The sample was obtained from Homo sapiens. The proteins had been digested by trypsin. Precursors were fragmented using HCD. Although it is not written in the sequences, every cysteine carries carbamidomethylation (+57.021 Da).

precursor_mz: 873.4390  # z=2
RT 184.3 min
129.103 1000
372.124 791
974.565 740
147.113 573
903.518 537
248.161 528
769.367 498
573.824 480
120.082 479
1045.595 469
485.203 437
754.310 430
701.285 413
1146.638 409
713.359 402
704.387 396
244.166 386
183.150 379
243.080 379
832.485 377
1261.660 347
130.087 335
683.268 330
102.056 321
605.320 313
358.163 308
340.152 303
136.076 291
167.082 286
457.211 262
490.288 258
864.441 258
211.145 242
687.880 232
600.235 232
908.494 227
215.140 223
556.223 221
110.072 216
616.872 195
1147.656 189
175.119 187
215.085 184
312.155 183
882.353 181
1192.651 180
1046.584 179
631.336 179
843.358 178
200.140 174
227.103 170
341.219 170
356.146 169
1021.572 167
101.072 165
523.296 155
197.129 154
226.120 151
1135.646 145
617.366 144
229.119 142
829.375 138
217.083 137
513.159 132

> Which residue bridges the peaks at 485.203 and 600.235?
The residue mass of aspartate (D) is 115.027, which matches the gap of 115.032.

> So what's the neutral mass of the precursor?
First m/z − 1.00728, then × 2: 1744.863 Da.

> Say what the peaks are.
[(147.113, "y1"), (248.161, "y2"), (490.288, "y4"), (605.320, "y5"), (704.387, "y6"), (832.485, "y7"), (903.518, "y8"), (974.565, "y9"), (1045.595, "y10"), (523.296, "y10++"), (1146.638, "y11"), (573.824, "y11++"), (1261.660, "y12"), (631.336, "y12++"), (687.880, "y13++"), (243.080, "b2"), (372.124, "b3"), (485.203, "b4"), (600.235, "b5"), (701.285, "b6"), (843.358, "b8"), (129.103, "y1-H2O"), (130.087, "y1-NH3"), (683.268, "b6-H2O"), (754.310, "b7-H2O"), (215.085, "a2"), (457.211, "a4"), (864.441, "parent-H2O++"), (197.129, "internal LT-H2O"), (200.140, "internal AK"), (215.140, "internal LT"), (217.083, "internal DT"), (229.119, "internal LD"), (340.152, "internal ELD-H2O"), (358.163, "internal ELD"), (101.072, "immonium Q"), (102.056, "immonium E")]

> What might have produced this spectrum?
[Gln->pyro-Glu]-QMELDTAAAKVDELTK
Probability correct: 99%
Alternative assignments: none found